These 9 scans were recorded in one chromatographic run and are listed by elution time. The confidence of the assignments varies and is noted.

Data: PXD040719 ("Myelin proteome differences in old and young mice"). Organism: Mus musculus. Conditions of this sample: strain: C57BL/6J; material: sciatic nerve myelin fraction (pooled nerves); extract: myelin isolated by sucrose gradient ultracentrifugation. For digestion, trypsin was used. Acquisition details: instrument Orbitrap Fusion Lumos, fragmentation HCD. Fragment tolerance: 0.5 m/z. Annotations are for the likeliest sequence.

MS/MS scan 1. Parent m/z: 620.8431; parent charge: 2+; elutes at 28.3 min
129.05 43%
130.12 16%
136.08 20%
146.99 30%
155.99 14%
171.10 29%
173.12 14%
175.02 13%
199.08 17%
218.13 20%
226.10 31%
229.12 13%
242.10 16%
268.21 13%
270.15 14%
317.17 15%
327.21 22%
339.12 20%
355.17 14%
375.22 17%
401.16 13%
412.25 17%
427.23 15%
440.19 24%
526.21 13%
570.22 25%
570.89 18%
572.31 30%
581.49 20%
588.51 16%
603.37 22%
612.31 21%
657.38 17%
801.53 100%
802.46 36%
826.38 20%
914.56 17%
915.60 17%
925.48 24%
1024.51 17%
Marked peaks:
- 146.99: y1
- 375.22: y3
- 603.37: y5
- 801.53: y7
- 401.16: y7^2
- 914.56: y8
- 199.08: b2
- 327.21: b3
- 440.19: b4
- 129.05: y1-18
- 1024.51: y9-18
- 171.10: a2
- 412.25: a4
- 802.46: y7+i
Top hit: TPQLPTVEVEK (firm, 99%)
Chemical formula: C55H93N13O19 | Protein match: Periaxin (Prx, O55103) | Stretches of unproven order: T1-P2, P5-T6, V7-E8, V9-E10

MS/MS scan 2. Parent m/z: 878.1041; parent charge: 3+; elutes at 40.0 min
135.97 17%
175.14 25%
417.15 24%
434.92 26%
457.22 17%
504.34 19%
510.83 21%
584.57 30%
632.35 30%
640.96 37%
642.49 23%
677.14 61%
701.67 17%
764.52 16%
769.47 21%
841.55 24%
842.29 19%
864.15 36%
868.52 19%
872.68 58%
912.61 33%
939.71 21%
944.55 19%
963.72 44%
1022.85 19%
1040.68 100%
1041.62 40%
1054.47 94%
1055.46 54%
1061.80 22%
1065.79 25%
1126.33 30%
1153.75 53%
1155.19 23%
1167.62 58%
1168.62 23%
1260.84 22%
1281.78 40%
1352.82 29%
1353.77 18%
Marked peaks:
- 175.14: y1
- 504.34: y4
- 841.55: y7
- 912.61: y8
- 1040.68: y9
- 1153.75: y10
- 1281.78: y11
- 1352.82: y12
- 677.14: y12^2
- 1061.80: y19^2
- 1126.33: y20^2
- 769.47: b6
- 868.52: b7
- 434.92: b7^2
- 1054.47: b9
- 1167.62: b10
- 584.57: b10^2
- 640.96: b11^2
- 1041.62: y9+i
- 1055.46: b9+i
- 1168.62: b10+i
- 1353.77: y12+i
Top hit: (carb)-SNHEEEVADLLAQIQASHITVER (speculative, 35%) or other (fair, 65%)

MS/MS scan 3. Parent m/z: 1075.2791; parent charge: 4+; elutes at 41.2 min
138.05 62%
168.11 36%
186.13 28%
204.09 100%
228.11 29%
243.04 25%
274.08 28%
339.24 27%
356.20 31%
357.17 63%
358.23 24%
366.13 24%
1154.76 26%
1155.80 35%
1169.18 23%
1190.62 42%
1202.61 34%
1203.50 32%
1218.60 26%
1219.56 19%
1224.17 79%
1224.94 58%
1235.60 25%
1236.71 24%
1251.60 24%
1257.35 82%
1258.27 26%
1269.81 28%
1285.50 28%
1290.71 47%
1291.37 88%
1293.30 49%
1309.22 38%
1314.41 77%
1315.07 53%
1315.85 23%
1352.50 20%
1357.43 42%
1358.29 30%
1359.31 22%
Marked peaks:
- 357.17: y3
- 1269.81: y11
- 1190.62: y32^3
- 1257.35: y34^3
- 1291.37: y35^3
- 1315.07: y36^3
- 1357.43: y37^3
- 228.11: b2
- 356.20: b3
- 1314.41: b36^3
- 243.04: y2-17
- 339.24: y3-18 or b3-17
Top hit: LNQATVTSNRP(ox)GLFYGQCSEICGSNHSFMPIVLEMVPLK via the M+1 peak (speculative, 25%) or LNQATVTSNRPGLFYGQCSEICGSNHSFMPIVLEM(ox)VPLK via the M+1 peak (speculative, 25%) or LNQATVTSNRPGLFYGQCSEICGSNHSFMP(ox)IVLEMVPLK via the M+1 peak (speculative, 5%) or other (tentative, 45%)

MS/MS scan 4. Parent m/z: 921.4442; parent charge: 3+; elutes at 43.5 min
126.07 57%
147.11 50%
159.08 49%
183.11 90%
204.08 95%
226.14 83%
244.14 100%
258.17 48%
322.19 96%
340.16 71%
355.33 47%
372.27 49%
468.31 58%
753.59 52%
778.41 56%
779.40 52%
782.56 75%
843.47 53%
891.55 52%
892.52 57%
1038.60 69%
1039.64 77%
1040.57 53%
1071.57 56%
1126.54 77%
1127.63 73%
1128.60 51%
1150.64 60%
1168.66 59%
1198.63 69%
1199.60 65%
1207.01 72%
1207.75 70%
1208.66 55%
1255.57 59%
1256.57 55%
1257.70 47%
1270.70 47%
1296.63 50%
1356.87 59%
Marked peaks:
- 147.11: y1
- 372.27: y3
- 778.41: y7
- 891.55: y8
- 1038.60: y9
- 753.59: y13^2
- 322.19: b3
Top hit: AIHMALDCCGIAGPLEQFISDTCPKK via the M+1 peak (good, 90%)
Chemical formula: C119H193N31O36S4 | Protein match: CD9 antigen (Cd9, P40240) | Stretches of unproven order: A1-H3, M4-G13, P14-Q17, S20-C23, P24-K25

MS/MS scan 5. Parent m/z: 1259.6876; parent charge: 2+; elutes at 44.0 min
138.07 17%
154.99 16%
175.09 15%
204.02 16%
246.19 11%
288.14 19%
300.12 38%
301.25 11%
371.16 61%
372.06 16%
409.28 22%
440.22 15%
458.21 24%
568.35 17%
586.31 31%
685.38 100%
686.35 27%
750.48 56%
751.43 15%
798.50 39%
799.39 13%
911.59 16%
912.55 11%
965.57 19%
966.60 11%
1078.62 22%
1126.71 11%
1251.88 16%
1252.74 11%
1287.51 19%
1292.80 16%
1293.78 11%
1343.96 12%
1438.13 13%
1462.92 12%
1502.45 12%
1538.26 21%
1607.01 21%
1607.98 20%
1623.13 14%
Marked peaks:
- 246.19: y2
- 409.28: y3
- 750.48: y6
- 965.57: y8
- 1078.62: y9
- 1292.80: y11
- 1462.92: y13
- 1607.01: y15
- 686.35: b7
- 799.39: b8
- 912.55: b9
- 751.43: y6+i
- 966.60: y8+i
- 1293.78: y11+i
- 1607.98: y15+i
Top hit: (carb)-ADAASQVLLGSGLTILSQPLMYVK (tentative, 60%) or other (tentative, 40%)

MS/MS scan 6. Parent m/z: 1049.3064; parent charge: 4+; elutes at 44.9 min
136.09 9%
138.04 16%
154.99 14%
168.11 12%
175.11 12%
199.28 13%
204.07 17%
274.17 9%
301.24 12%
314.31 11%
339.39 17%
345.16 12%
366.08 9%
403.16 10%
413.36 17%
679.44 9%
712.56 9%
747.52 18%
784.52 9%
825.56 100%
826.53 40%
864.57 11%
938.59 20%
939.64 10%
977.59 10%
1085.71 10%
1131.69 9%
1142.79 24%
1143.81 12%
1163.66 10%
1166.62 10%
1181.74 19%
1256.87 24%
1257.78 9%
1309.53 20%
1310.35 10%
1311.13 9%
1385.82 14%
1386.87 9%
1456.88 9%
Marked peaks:
- 175.11: y1
- 345.16: y3
- 825.56: y8
- 413.36: y8^2
- 938.59: y9
- 1085.71: y10
- 1142.79: y11
- 1256.87: y12
- 1385.82: y13
- 1456.88: y14
- 314.31: b3
- 679.44: b6
- 864.57: b8
- 977.59: b9
- 1181.74: b11
- 747.52: b14^2
- 199.28: a2
- 1163.66: y21^2 or b11-18
- 136.09: immonium Y
- 826.53: y8+i
- 939.64: y9+i
- 1143.81: y11+i
- 1257.78: y12+i
- 1386.87: y13+i
Top hit: LISMAYGQIGM(ox)IQALGGFFSYFVILAENGFLPGNLVGIR via the M+1 peak (good, 85%) or other (speculative, 15%)
Chemical formula: C197H302N46O51S2 | Protein match: Sodium/potassium-transporting ATPase subunit alpha-3 (Atp1a3, Q6PIC6) | Stretches of unproven order: L1-S3, M4-Y6, G7-Q8, G10-M11, I12-A14, L15-L25, P32-V36, G37-I38

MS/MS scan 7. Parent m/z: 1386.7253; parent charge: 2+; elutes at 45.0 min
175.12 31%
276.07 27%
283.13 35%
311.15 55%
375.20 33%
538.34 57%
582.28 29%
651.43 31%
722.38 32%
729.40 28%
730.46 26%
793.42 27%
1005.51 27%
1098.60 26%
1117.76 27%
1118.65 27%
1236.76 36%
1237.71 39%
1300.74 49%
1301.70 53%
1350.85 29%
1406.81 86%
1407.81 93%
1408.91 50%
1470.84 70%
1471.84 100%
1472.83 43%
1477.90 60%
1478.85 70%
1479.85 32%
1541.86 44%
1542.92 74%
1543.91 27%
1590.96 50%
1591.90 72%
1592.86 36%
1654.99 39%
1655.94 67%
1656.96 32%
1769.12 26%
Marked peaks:
- 175.12: y1
- 375.20: y3
- 538.34: y4
- 651.43: y5
- 722.38: y6
- 793.42: y7
- 1098.60: y10
- 1300.74: y12
- 1470.84: y14
- 1541.86: y15
- 1654.99: y16
- 311.15: b2
- 582.28: b5
- 729.40: b6
- 1117.76: b9
- 1301.70: b11
- 1471.84: b13
- 1655.94: b15-18
- 283.13: a2
- 1472.83: b13+i
- 1656.96: b15-18+i
Top hit: FYITGFFQILAGLCVM(ox)SAAAIYTVR via the M+1 peak (good, 95%)
Chemical formula: C131H199N29O33S2 | Protein match: Peripheral myelin protein 22 (Pmp22, P16646) | Stretches of unproven order: F1-Y2, I3-G5, F7-I9, G12-L13, C14-V15, M16-A18, T23-V24

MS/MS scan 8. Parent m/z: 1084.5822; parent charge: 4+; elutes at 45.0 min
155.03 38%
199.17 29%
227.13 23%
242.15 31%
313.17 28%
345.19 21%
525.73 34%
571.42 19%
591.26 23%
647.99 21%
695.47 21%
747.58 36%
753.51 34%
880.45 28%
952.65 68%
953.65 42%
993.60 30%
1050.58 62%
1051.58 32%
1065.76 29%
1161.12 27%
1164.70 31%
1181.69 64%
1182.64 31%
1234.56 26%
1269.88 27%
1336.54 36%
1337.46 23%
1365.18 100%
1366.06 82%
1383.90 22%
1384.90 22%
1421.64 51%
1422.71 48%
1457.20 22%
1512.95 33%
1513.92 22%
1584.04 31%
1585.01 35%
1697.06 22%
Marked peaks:
- 345.19: y3
- 571.42: y5
- 952.65: y8
- 1065.76: y9
- 1269.88: y11
- 1513.92: y13
- 1585.01: y14
- 1161.12: y20^2
- 1234.56: y21^2
- 1336.54: y23^2
- 1365.18: y24^2
- 1421.64: y25^2
- 1457.20: y26^2
- 227.13: b2
- 695.47: b6
- 880.45: b8
- 993.60: b9
- 1050.58: b10
- 1181.69: b11
- 647.99: b12^2
- 747.58: b14^2
- 199.17: a2
- 953.65: y8+i
- 1051.58: b10+i
- 1182.64: b11+i
Top hit: LISM(ox)AYGQIGMIQALGGFFTYFVILAEN(deam)GFLPFHLLGIR (fair, 80%) or LISM(ox)AYGQIGMIQALGGFFTYFVILAENGFLPFHLLGIR via the M+1 peak (speculative, 10%)
Protein match: Sodium/potassium-transporting ATPase subunit alpha-1 (Atp1a1, Q8VDN2)

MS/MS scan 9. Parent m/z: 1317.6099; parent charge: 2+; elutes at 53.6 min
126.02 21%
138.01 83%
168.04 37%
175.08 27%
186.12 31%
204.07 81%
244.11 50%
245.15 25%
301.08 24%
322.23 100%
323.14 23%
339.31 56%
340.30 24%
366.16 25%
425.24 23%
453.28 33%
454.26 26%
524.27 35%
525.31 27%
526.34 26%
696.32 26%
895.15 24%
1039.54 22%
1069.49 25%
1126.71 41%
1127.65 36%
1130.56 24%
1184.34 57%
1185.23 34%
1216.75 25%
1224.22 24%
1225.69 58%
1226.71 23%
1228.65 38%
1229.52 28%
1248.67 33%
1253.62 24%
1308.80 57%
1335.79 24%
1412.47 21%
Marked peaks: nothing assigned
Top hit: none found